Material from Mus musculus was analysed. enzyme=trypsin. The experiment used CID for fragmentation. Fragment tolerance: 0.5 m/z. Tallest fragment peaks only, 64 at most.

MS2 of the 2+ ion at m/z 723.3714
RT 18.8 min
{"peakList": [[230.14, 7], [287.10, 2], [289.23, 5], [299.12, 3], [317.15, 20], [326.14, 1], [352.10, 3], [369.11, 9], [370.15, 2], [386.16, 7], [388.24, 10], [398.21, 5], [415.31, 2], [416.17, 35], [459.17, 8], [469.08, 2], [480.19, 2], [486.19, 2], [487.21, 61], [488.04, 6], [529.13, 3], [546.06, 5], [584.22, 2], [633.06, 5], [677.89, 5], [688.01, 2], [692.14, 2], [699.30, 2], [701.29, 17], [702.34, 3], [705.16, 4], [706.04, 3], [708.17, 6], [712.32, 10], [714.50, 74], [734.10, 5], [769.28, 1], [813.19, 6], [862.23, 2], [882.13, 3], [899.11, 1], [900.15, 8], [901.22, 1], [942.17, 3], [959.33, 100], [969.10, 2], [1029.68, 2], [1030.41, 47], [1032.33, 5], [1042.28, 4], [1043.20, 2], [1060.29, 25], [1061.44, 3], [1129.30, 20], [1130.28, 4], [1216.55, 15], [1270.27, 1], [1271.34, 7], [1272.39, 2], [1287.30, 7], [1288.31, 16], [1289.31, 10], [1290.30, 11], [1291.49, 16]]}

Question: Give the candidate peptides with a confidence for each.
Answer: [+229.1629]-SVAPQTSC[+57.0215]PNR
Estimated confidence: 99%

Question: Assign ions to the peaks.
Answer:
m/z 317.15: b1+
m/z 369.11: y3-NH3+
m/z 370.15: y3-NH3+ iso1
m/z 386.16: y3+
m/z 388.24: a2+
m/z 398.21: b2-H2O+
m/z 416.17: b2+
m/z 459.17: a3+
m/z 469.08: b3-H2O+
m/z 480.19: y8++
m/z 487.21: b3+
m/z 488.04: b3+ iso1
m/z 529.13: y4-NH3+
m/z 546.06: y4+
m/z 584.22: b4+
m/z 633.06: y5+
m/z 712.32: b5+
m/z 714.50: parent-H2O++
m/z 734.10: y6+
m/z 862.23: y7+
m/z 959.33: y8+
m/z 1030.41: y9+
m/z 1060.29: b8+
m/z 1061.44: b8+ iso1
m/z 1129.30: y10+
m/z 1130.28: y10+ iso1